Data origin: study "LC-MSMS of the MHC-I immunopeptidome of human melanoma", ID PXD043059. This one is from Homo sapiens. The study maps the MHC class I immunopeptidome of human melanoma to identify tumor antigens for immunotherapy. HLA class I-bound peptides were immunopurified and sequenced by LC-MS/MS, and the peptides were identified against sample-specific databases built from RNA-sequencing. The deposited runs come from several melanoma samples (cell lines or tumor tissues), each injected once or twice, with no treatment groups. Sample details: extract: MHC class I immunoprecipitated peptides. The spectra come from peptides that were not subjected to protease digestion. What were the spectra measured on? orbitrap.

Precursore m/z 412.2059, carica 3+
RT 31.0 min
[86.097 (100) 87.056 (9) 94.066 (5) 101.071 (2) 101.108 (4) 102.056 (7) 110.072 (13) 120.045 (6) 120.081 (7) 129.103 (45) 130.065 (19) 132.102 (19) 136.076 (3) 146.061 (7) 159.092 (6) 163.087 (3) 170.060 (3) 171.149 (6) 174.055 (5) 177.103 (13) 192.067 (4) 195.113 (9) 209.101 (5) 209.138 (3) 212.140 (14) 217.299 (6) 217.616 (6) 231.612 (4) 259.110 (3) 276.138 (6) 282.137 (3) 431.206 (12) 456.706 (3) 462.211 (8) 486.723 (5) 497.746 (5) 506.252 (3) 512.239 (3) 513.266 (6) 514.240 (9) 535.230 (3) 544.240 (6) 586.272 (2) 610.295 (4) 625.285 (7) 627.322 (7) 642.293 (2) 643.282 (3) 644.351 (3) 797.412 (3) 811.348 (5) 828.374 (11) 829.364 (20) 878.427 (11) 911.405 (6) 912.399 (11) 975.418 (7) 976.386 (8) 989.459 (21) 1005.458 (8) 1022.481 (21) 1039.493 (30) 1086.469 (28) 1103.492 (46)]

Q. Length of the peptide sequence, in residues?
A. Number of residues: 9.

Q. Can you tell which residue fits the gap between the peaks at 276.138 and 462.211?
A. Spacing 186.073 -> tryptophan (W), residue mass 186.079.

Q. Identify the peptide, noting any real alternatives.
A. KM(+15.99)WENRQNL
Chance of being right: 99%

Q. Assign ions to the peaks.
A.
- L/I immonium, 86.097
- N immonium, 87.056
- Q immonium, 101.071
- a1, 101.108
- E immonium, 102.056
- y1, 132.102
- W immonium, 159.092
- b2-64, 212.140
- b3^2+, 231.612
- b2-17, 259.110
- b2, 276.138
- b6^2+, 431.206
- b3, 462.211
- b7-17^2+, 486.723
- WENR internal, 586.272
- y5-17, 627.322
- y5, 644.351
- b6-64, 797.412
- b7, 989.459
- b8-17, 1086.469
- b8, 1103.492